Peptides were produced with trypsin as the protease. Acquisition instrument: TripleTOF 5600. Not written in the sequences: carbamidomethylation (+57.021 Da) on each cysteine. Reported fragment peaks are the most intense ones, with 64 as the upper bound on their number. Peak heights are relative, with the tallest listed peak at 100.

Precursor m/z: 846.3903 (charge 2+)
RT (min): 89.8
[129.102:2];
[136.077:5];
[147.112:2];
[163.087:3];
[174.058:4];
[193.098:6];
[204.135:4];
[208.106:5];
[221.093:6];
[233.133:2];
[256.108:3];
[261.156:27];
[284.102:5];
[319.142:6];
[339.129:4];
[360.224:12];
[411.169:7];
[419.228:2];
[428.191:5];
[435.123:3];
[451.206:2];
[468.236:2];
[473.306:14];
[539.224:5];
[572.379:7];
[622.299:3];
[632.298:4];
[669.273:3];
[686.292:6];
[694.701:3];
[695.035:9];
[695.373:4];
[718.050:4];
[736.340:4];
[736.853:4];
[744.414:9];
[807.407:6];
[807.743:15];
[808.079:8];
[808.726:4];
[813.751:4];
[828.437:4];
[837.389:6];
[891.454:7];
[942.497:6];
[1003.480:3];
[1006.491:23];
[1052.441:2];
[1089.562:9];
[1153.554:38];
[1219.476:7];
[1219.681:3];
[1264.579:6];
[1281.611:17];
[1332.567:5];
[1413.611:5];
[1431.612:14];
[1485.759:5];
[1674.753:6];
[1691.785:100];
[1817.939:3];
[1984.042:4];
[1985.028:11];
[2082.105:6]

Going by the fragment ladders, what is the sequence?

The precursor m/z of 846.3903 at charge 2+ translates to a neutral mass of 1690.766 Da.

y ladder, starting at 19.018 for water plus a proton, read from the C-terminus:
y1 147.112: +128.094 = K
y2 204.135: +57.023 = G
y3 261.156: +57.021 = G
y4 360.224: +99.068 = V
y5 473.306: +113.082 = L/I
y6 572.379: +99.073 = V
y8 744.414: +172.035 = a gap that may be D + G (this step gives no order)
y9 891.454: +147.040 = M(+15.99)
y10 1006.491: +115.037 = D
y11 1153.554: +147.063 = F
y12 1281.611: +128.057 = Q
Remaining mass between the last y ion and MH+: 410.16 = a stretch of undetermined residues

b series, read from the N-terminus, starting from a proton (1.007):
b2 221.093: +220.086 = a gap that may be G + Y (this step gives no order)
b3 411.169: +190.076 = W(+3.99)
b4 539.224: +128.055 = Q
b5 686.292: +147.068 = F
b ion 1219.476: +533.184 = a stretch of undetermined residues
b ion 1332.567: +113.091 = L/I

Putting the steps together: [220.086]W(kyn)QFDM(ox)[172.035]VLVGGK. This is not a full sequence. I and L are not distinguished.

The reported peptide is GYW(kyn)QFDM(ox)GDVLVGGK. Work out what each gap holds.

Gap 220.086 -> GY (220.085)
Gap 172.035 -> GD (172.048)
Whole peptide: calculated 1690.766 Da, measured 1690.766.

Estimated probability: 0.90
Labelled peaks:
mz,ion
129.102,y1-H2O
136.077,imm Y
147.112,y1
193.098,a2
204.135,y2
221.093,b2
261.156,y3
319.142,int(W(kyn)Q)
360.224,y4
411.169,b3
473.306,y5
539.224,b4
572.379,y6
632.298,y12-H2O 2+
669.273,b5-NH3
686.292,b5
736.340,y13 2+
744.414,y8
837.389,parent-H2O 2+
891.454,y9
1006.491,y10
1089.562,y11-CH4SO
1153.554,y11
1219.476,b10
1264.579,y12-NH3
1281.611,y12
1332.567,b11
1413.611,b12-H2O
1431.612,b12